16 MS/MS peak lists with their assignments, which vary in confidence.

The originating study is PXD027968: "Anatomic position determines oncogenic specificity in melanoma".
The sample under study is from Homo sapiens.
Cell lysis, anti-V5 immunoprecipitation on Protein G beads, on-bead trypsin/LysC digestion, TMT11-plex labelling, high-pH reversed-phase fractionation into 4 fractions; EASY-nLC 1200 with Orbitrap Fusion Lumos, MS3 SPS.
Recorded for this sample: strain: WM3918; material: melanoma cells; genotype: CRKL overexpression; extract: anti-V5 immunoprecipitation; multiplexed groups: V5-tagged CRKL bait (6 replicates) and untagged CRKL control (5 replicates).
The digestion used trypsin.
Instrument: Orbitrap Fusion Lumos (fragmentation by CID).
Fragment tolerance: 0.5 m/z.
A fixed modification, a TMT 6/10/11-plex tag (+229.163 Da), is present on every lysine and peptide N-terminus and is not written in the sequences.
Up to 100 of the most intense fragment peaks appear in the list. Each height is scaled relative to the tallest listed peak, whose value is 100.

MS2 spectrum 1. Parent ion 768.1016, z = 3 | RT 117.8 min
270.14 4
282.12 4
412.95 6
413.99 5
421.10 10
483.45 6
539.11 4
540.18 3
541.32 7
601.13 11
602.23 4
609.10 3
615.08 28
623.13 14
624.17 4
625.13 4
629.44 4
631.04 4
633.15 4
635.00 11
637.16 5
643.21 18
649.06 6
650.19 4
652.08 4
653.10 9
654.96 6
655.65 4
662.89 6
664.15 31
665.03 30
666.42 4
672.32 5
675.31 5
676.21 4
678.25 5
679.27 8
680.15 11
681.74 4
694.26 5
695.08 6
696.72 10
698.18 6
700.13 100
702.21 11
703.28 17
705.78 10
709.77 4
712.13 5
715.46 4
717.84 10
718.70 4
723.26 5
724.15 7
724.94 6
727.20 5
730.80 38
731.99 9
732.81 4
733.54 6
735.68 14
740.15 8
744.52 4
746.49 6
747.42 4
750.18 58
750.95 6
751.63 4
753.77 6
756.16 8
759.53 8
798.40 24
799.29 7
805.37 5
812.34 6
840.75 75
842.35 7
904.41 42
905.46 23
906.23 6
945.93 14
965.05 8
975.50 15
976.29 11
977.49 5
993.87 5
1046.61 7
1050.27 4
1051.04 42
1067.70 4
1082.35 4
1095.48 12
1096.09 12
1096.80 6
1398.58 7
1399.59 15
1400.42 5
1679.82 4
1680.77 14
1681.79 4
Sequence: SEPALAPADFVAPLAPLPIPS - highly likely, 90%
Peak annotations: 700.13 b12++ | 840.75 b15++ | 904.41 y9 | 1051.04 b19++ | 664.15 b11++ | 615.08 b10++ | 798.40 b6 | 905.46 y9 M+1 | 975.50 y10 | 945.93 b17++ | 623.13 y6 | 1398.58 b12 | 799.29 b6 M+1 | 727.20 b5 | 694.26 y7 | 1679.82 b15 | 624.17 y6 M+1

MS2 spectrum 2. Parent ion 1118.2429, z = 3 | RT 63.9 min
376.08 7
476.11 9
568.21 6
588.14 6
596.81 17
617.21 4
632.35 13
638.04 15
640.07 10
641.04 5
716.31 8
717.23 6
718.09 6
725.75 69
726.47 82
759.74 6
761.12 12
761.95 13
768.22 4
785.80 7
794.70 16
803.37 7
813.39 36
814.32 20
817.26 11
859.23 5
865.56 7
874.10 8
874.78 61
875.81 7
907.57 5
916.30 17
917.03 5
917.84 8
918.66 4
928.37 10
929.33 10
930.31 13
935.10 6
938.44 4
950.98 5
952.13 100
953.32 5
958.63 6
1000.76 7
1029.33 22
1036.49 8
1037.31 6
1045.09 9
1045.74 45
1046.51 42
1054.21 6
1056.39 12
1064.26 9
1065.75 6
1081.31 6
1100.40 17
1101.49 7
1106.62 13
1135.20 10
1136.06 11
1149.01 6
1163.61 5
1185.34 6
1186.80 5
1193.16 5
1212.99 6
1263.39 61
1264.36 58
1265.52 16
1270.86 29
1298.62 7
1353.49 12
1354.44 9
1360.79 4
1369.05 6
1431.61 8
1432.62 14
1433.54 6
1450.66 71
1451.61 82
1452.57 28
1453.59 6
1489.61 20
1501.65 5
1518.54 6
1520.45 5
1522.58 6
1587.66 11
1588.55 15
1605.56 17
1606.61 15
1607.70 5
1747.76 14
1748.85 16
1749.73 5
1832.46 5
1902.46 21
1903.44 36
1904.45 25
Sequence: SHVE[-18.0106]DGDIAGAPASSPEAPPAEQDPVQLK - less likely, 25%; or SHVED[-18.0106]GDIAGAPASSPEAPPAEQDPVQLK - less likely, 25%; or SHVEDGD[-18.0106]IAGAPASSPEAPPAEQDPVQLK - less likely, 25%; or S[-18.0106]HVEDGDIAGAPASSPEAPPAEQDPVQLK - less likely, 10%
Too few site-determining ions to place the modification firmly.
Peak annotations (first sequence): 952.13 b18++ | 1450.66 y11 | 725.75 y11++ | 874.78 y14++ | 1263.39 b11 | 1264.36 b11 M+1 | 1045.74 y18++ | 813.39 y5 | 1270.86 b24++ | 814.32 y5 M+1 | 1489.61 b28++ | 1605.56 b15 | 596.81 b10++ | 916.30 b17++ | 1100.40 y20-H2O++ | 794.70 b15-H2O++ or b15-NH3++ | 1748.85 y14 M+1 | 1606.61 b15 M+1 | 1747.76 y14 | 1432.62 b27++ or y11-H2O | 632.35 b11++ | 1056.39 y7 | 1353.49 y10 | 761.12 b5-H2O or y12++ | 1587.66 b15-H2O | 1136.06 y21-H2O++ | 928.37 y6 | 476.11 b7++ | 1064.26 b8 | 1354.44 y10 M+1 | 1431.61 b13 | 917.84 y15++ | 716.31 y4 | 803.37 b15++ | 376.08 y1 | 1149.01 b22++ | 1212.99 b23++ | 568.21 b9++ | 759.74 b14++ | 617.21 y3

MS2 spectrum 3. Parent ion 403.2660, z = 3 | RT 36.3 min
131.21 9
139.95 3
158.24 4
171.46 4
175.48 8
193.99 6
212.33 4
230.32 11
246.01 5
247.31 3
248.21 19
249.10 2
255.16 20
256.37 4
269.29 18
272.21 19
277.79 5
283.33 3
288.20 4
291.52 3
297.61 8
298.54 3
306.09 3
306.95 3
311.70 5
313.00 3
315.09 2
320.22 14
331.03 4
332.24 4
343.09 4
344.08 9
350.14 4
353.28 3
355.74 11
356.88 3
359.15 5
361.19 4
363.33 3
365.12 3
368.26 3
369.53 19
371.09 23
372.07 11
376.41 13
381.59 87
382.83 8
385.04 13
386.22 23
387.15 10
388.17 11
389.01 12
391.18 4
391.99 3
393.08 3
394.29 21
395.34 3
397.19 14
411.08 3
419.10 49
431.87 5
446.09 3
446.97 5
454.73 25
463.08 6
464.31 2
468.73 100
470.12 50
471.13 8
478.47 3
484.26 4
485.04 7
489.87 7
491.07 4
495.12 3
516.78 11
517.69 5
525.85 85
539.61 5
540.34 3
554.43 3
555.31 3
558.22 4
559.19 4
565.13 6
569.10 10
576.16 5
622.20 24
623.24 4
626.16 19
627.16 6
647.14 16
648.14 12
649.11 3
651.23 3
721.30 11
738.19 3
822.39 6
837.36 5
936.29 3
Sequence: RPVGVVVPR - almost certain, 99%
Peak annotations: 468.73 b7++ | 470.12 y4 | 419.10 b6++ | 386.22 b1 | 371.09 y3 | 626.16 y6 | 272.21 y2 | 369.53 b5++ | 320.22 b4++ | 397.19 parent-H2O+++ | 569.10 y5 | 471.13 y4 M+1 | 822.39 y8 | 627.16 y6 M+1 | 837.36 b6

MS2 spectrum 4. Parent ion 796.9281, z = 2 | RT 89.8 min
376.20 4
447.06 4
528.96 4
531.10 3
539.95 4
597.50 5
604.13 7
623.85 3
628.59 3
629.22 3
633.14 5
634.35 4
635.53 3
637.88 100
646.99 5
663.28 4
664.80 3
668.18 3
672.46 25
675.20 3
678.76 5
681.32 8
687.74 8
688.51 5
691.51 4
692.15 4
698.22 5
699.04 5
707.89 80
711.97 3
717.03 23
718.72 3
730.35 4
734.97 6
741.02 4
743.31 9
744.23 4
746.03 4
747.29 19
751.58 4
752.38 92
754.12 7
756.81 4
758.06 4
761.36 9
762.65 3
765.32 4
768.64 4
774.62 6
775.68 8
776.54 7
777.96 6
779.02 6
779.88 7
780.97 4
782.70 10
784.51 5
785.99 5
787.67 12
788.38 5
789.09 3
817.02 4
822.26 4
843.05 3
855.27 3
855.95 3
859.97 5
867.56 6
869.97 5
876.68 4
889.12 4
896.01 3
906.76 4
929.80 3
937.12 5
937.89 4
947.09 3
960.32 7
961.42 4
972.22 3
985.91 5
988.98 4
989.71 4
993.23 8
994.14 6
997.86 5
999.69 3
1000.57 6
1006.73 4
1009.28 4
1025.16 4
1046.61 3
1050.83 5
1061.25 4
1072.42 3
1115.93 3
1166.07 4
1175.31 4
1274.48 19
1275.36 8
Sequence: NFILDQTNVSAAA - more likely than not, 80%
Peak annotations: 717.03 b4 | 1274.48 b9 | 787.67 parent-H2O++ | 743.31 y8-H2O | 761.36 y8 | 1275.36 b9 M+1 | 604.13 b3 | 960.32 b6 | 633.14 y7 | 961.42 b6 M+1

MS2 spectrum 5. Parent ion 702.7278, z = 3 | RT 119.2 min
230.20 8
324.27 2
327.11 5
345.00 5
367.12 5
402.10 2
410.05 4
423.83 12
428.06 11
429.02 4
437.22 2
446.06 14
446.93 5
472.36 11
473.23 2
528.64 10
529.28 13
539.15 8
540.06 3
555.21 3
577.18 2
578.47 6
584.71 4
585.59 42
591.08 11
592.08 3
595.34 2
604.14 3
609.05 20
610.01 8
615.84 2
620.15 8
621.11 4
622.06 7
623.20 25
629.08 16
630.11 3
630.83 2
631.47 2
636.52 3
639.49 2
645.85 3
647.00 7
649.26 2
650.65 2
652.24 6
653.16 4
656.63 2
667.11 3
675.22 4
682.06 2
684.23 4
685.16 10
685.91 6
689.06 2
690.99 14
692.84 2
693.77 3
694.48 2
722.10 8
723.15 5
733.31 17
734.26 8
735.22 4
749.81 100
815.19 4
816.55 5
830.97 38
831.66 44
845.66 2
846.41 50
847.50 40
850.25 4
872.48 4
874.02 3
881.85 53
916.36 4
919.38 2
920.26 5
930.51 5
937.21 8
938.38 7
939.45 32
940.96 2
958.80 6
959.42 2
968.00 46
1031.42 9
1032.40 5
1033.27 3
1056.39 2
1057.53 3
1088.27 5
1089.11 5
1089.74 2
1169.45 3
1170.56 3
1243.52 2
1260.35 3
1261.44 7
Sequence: TAAFLLPILSQIYTDGPG - almost certain, 99%
Peak annotations: 749.81 b12++ | 881.85 b14++ | 846.41 b6 | 968.00 b16++ | 585.59 b9++ | 830.97 b13++ | 939.45 b15++ | 609.05 y6 | 733.31 b5 | 629.08 b10++ | 446.06 y5 | 423.83 b6++ | 591.08 y6-H2O | 472.36 b7++ | 428.06 y5-H2O | 528.64 b8++ | 722.10 y7 | 937.21 y9 | 734.26 b5 M+1 | 610.01 y6 M+1 | 723.15 y7 M+1 | 446.93 y5 M+1 | 345.00 y4 | 850.25 y8 | 429.02 y5-H2O M+1 | 592.08 y6-H2O M+1 | 402.10 b2

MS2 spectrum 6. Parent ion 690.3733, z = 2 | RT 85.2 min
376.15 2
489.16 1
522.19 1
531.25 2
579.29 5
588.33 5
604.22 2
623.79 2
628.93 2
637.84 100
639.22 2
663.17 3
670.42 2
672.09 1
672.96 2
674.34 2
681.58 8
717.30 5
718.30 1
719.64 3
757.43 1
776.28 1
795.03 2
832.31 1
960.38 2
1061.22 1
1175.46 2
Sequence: NFILDQTNVS - highly likely, 90%
Peak annotations: 717.30 b4 | 663.17 y6 | 960.38 b6 | 604.22 b3 | 1175.46 b8 | 718.30 b4 M+1 | 832.31 b5

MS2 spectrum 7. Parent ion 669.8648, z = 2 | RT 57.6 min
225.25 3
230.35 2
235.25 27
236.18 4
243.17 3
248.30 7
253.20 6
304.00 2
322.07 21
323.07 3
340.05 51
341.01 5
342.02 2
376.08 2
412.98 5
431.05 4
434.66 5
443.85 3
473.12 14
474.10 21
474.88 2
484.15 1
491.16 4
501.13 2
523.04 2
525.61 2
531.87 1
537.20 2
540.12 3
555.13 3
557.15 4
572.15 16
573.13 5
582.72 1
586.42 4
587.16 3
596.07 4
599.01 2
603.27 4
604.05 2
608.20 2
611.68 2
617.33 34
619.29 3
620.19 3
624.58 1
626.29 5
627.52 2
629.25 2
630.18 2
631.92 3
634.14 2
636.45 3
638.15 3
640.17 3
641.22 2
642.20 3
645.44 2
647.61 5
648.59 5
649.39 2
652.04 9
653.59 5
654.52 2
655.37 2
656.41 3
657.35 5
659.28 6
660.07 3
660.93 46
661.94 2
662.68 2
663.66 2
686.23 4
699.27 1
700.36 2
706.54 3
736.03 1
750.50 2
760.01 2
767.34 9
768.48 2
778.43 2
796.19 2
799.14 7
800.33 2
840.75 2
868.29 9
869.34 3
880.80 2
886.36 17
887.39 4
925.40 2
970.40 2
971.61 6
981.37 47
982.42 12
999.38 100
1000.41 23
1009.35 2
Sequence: GAVDGGLSIPHS - almost certain, 99%
Peak annotations: 999.38 b9 | 340.05 y3 | 981.37 y10 | 660.93 parent-H2O++ | 617.33 b11++ | 1000.41 b9 M+1 | 322.07 y3-H2O | 886.36 b8 | 572.15 b4 | 982.42 y10 M+1 | 767.34 y8 | 868.29 b8-H2O | 573.13 b4 M+1 | 686.23 b6 | 887.39 b8 M+1 | 540.12 y5 | 869.34 b8-H2O M+1 | 768.48 y8 M+1

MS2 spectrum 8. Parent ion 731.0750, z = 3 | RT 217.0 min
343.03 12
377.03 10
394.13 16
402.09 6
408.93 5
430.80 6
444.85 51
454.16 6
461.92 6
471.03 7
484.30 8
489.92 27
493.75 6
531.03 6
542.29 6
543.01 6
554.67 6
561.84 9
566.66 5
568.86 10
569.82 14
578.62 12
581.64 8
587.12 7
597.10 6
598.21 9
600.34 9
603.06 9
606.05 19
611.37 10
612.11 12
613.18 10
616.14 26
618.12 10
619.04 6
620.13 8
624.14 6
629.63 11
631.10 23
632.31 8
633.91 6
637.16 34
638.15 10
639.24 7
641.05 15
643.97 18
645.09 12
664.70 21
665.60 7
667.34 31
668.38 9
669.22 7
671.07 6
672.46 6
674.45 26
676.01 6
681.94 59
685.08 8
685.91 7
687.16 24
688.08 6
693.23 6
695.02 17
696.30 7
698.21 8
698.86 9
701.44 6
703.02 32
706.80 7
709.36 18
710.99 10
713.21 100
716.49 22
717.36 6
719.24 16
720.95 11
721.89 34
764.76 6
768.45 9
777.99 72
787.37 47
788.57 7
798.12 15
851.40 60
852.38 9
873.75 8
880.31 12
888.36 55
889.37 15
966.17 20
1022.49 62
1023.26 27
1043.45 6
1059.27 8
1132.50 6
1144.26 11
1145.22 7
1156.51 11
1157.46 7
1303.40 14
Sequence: ETTLITPFPVLLFGGDIE - highly likely, 90%
Peak annotations: 777.99 b12++ | 1022.49 b17++ | 851.40 b13++ | 888.36 b6 | 444.85 b6++ | 787.37 b5 | 721.89 b11++ | 637.16 y6 | 489.92 y5 | 674.45 b4 | 664.70 b10++ | 966.17 b16++ | 889.37 b6 M+1 | 1303.40 y12 | 880.31 b14++ | 638.15 y6 M+1 | 1132.50 b8

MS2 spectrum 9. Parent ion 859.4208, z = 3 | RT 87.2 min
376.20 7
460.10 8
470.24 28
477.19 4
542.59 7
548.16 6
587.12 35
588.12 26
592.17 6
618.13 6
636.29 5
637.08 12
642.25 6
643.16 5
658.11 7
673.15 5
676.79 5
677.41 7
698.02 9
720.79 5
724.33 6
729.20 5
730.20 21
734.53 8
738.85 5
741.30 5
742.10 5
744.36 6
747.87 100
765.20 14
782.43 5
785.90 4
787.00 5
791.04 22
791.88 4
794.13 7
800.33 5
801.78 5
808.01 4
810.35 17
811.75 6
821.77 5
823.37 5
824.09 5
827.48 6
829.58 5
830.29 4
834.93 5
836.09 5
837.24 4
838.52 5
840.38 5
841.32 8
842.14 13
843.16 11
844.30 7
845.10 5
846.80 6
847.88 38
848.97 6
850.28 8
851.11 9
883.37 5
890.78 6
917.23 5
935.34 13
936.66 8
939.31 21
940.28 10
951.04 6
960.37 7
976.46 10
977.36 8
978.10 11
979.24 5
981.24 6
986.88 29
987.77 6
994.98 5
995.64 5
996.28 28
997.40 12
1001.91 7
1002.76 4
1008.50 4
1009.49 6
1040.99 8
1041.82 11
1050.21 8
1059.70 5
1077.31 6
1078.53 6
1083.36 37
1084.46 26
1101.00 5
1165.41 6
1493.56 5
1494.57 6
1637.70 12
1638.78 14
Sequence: VMSAFGLTDDQVSGPPSAPAEDR - almost certain, 99%
Peak annotations: 747.87 b12++ | 1083.36 y11 | 587.12 y5 | 986.88 b18-H2O++ or b18-NH3++ | 470.24 y9++ | 996.28 y10 | 1084.46 y11 M+1 | 791.04 b13++ | 939.31 y9 | 810.35 b14-H2O++ | 765.20 b5 | 1638.78 b14 M+1 | 935.34 b7 | 842.14 y8 | 1637.70 b14 | 997.40 y10 M+1 | 940.28 y9 M+1 | 698.02 b11++ | 460.10 b2 | 658.11 y6 | 618.13 b4 | 1165.41 y12-NH3 | 1493.56 b12

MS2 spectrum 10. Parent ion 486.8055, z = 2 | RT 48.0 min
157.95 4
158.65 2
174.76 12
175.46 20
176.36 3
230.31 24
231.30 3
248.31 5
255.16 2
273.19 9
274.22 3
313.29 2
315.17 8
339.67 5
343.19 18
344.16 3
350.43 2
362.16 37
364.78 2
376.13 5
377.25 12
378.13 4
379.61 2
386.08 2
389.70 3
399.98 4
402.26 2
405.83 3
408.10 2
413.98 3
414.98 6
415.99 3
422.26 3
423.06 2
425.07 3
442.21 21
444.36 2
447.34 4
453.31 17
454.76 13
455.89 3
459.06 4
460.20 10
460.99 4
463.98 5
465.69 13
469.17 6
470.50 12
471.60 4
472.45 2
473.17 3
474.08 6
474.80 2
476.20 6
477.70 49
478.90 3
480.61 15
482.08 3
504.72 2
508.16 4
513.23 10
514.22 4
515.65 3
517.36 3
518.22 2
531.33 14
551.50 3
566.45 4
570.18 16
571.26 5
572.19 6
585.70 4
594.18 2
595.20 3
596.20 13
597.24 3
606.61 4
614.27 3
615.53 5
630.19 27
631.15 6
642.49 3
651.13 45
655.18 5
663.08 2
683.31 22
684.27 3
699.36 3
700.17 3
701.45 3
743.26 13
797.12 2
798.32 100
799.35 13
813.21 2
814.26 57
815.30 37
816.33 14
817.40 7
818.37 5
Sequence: LVAGIDR - almost certain, 98%
Peak annotations: 798.32 b6 | 477.70 parent-H2O++ | 630.19 y6 | 683.31 b5 | 442.21 b2 | 343.19 b1 | 570.18 b4 | 531.33 y5 | 799.35 b6 M+1 | 174.76 y1 | 513.23 b3 | 460.20 y4 | 315.17 a1 | 631.15 y6 M+1 | 571.26 b4 M+1 | 684.27 b5 M+1

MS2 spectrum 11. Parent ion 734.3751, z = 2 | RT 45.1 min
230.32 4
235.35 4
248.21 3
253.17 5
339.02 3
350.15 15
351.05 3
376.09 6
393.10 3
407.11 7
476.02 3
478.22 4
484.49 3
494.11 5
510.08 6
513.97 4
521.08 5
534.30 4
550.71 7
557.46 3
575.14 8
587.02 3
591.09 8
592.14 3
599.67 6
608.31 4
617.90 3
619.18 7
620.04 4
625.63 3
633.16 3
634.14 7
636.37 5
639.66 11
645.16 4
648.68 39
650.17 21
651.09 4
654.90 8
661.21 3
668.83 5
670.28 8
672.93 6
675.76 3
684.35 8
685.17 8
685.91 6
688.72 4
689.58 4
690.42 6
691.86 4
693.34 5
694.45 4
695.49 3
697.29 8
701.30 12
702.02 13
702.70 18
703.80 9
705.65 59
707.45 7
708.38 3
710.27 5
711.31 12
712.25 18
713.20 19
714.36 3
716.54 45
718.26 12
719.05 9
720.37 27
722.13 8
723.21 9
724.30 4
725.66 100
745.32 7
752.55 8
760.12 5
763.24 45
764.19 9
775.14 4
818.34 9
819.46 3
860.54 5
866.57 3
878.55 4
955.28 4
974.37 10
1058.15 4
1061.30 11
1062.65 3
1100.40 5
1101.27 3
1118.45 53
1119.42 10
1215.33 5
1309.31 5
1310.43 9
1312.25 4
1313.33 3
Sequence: YQELPNSGPPH - almost certain, 99%
Peak annotations: 725.66 parent-H2O++ | 1118.45 b8 | 763.24 b4 | 650.17 b3 | 350.15 y3 | 1061.30 b7 | 974.37 b6 | 1119.42 b8 M+1 | 764.19 b4 M+1 | 818.34 y8 | 591.09 y6-NH3 | 407.11 y4 | 745.32 b4-H2O | 1100.40 b8-H2O | 494.11 y5 | 521.08 b2 | 651.09 b3 M+1 | 476.02 y5-H2O | 393.10 b1 | 633.16 b3-NH3 | 592.14 y6-NH3 M+1 | 1101.27 b8-H2O M+1 | 819.46 y8 M+1 | 351.05 y3 M+1

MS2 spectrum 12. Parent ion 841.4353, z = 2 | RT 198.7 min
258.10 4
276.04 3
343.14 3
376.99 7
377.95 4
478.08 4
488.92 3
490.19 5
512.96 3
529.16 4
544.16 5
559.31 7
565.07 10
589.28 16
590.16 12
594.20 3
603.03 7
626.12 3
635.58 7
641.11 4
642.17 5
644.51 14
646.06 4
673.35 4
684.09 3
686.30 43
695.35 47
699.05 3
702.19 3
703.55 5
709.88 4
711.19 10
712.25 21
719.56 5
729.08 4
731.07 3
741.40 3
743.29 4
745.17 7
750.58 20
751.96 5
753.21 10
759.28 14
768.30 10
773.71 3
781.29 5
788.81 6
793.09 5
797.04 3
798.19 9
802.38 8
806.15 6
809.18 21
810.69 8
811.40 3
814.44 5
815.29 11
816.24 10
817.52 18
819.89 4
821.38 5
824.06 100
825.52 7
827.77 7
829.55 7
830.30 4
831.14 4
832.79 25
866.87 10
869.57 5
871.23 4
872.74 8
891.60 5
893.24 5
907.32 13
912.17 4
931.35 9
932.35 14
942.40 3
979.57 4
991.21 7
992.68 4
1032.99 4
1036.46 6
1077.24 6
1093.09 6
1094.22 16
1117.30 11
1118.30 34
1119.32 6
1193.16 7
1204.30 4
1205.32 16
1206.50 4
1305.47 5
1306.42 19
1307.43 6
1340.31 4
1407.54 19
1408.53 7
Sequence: LFVGGLDWSTTQE - highly likely, 90%
Peak annotations: 589.28 b3 | 1117.30 b8 | 565.07 y5 | 798.19 b6-H2O | 931.35 b7 | 376.99 y3 | 490.19 b2 | 1305.47 b10 | 478.08 y4 | 343.14 b1 | 276.04 y2

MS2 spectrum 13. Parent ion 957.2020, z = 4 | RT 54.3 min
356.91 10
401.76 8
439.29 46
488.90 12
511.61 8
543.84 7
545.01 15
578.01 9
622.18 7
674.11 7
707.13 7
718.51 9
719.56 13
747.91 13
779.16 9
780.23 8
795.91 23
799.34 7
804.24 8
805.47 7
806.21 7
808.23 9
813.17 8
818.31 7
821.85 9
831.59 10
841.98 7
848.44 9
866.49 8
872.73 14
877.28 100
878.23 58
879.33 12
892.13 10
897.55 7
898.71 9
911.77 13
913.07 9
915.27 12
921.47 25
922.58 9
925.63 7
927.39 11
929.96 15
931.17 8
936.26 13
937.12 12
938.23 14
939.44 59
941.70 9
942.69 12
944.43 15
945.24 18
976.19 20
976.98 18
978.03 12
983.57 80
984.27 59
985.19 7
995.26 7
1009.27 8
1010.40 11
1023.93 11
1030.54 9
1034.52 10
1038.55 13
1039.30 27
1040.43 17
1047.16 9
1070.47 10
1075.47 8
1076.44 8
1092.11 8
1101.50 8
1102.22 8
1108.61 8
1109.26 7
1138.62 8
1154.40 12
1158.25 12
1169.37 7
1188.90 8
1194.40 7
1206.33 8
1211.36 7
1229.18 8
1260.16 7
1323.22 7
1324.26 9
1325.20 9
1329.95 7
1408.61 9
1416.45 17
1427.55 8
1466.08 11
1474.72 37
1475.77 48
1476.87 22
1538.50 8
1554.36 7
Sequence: NAEQNGPVDGQGDNPGPQAAEQGTDTAVPSDSDK picked at isotope +1 - more likely than not, 65%
Peak annotations: 877.28 y6 | 878.23 y6 M+1 | 439.29 y6++ | 1474.72 b28++ | 1039.30 b8 | 976.19 y7 | 1040.43 b8 M+1 | 929.96 b17-H2O++ | 1038.55 b19++ | 1154.40 b9 | 488.90 y7++ | 1138.62 b21++ | 1211.36 b10 | 1329.95 b25-H2O++ | 1194.40 b10-NH3

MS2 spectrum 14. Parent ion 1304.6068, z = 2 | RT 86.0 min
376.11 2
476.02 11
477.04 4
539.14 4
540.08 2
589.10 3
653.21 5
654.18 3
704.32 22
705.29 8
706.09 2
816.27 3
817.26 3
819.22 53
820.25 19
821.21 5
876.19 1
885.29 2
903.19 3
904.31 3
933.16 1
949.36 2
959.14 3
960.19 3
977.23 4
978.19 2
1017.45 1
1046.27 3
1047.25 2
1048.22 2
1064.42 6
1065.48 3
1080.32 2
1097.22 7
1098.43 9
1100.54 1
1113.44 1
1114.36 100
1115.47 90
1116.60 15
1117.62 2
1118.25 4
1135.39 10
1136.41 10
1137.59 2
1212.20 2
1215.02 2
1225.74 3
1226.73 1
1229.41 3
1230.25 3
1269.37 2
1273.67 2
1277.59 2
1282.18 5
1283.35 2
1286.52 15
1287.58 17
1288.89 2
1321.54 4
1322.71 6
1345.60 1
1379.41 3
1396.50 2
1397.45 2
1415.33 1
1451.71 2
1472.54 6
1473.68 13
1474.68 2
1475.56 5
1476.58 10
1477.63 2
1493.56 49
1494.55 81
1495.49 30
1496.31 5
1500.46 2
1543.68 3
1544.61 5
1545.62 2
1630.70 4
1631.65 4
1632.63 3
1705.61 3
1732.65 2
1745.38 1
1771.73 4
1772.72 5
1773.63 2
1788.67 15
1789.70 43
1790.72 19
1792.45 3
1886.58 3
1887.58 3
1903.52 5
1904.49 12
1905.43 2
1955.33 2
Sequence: MDIDDGTSAWGDPNSYNYK picked at isotope +1 - more likely than not, 75%; or MDIDDGTSAWGDPN[+0.9840]SYNYK - less likely, 20%
The 1 Da shift has two readings: isotope or deamidation.
Peak annotations (first sequence): 1114.36 y7 | 1115.47 y7 M+1 | 819.22 b5 | 1493.56 b12 | 704.32 b4 | 820.25 b5 M+1 | 1788.67 y14 | 1286.52 y9 | 476.02 b2 | 1135.39 b9 | 705.29 b4 M+1 | 1472.54 y10 | 1064.42 b8 | 653.21 y3 | 1475.56 b12-H2O | 1772.72 y14-NH3 M+1 | 1631.65 y12 M+1 | 1630.70 y12 | 477.04 b2 M+1 | 977.23 b7 | 539.14 y2 | 1321.54 b10 | 1771.73 y14-NH3 | 1046.27 b8-H2O | 903.19 y5 | 1229.41 y8 | 1065.48 b8 M+1 | 1230.25 y8 M+1 | 1543.68 y11 | 816.27 y4 | 589.10 b3 | 1047.25 b8-H2O M+1 | 376.11 y1 | 885.29 y5-H2O | 978.19 b7 M+1 | 1269.37 y9-NH3 | 540.08 y2 M+1 | 1017.45 y6

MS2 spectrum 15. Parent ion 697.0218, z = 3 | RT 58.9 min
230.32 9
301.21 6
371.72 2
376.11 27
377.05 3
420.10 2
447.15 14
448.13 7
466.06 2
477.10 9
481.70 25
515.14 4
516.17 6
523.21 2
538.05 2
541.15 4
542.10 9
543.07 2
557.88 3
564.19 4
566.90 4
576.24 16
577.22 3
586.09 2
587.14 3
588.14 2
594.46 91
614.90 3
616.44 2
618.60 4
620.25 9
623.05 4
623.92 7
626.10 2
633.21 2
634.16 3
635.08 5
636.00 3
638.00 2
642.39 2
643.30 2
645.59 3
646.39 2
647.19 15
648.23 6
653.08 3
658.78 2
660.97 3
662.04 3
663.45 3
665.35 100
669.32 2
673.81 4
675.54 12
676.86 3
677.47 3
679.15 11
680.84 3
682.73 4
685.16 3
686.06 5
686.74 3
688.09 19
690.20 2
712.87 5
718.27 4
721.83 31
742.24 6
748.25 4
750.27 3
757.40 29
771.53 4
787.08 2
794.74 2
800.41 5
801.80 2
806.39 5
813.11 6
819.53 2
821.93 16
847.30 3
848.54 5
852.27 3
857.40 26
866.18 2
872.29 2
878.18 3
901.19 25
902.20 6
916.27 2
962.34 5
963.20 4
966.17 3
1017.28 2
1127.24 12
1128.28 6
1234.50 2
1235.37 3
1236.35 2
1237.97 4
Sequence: EAD[-18.0106]GSETPEPFAAEAK - less likely, 30%; or E[-18.0106]ADGSETPEPFAAEAK - less likely, 25%; or EADGS[-18.0106]ETPEPFAAEAK - less likely, 15%; or EADGSE[-18.0106]TPEPFAAEAK - less likely, 15%
Too few site-determining ions to place the modification firmly.
Peak annotations (first sequence): 594.46 y9++ | 721.83 b12++ | 757.40 b13++ | 376.11 y1 | 857.40 b15++ | 481.70 y7++ | 901.19 b7 | 821.93 b14++ or y14-NH3++ | 576.24 y3 | 647.19 y4 | 447.15 y2 | 1127.24 b9 | 648.23 y4 M+1 | 902.20 b7 M+1 | 1128.28 b9 M+1 | 962.34 y7 | 718.27 y5 | 847.30 y6-H2O | 377.05 y1 M+1 | 577.22 y3 M+1

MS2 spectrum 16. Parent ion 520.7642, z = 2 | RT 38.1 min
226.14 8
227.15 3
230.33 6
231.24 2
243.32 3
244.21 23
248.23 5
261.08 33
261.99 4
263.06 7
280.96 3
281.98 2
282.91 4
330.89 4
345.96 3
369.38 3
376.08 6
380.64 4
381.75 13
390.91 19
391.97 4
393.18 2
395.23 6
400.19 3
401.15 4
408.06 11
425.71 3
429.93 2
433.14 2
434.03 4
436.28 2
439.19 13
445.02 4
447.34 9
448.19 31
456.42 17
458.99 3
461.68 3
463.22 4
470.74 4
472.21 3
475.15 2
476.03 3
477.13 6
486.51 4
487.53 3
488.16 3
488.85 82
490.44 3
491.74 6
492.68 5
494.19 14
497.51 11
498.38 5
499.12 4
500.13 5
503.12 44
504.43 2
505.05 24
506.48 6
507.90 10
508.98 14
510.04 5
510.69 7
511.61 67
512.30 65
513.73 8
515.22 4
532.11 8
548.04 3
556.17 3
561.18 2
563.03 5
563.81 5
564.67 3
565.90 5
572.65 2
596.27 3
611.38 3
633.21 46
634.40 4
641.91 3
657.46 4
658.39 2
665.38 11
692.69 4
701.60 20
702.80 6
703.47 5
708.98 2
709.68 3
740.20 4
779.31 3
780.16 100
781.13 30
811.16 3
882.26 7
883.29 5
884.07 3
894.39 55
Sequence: TNSTFNQ - highly likely, 95%
Peak annotations: 780.16 b5 | 511.61 parent-H2O++ | 894.39 b6 | 633.21 b4 | 261.08 y2 | 781.13 b5 M+1 | 390.91 y3-NH3 | 508.98 y4 | 408.06 y3 | 532.11 b3 | 510.04 y4 M+1 | 634.40 b4 M+1 | 515.22 b3-NH3 | 391.97 y3-NH3 M+1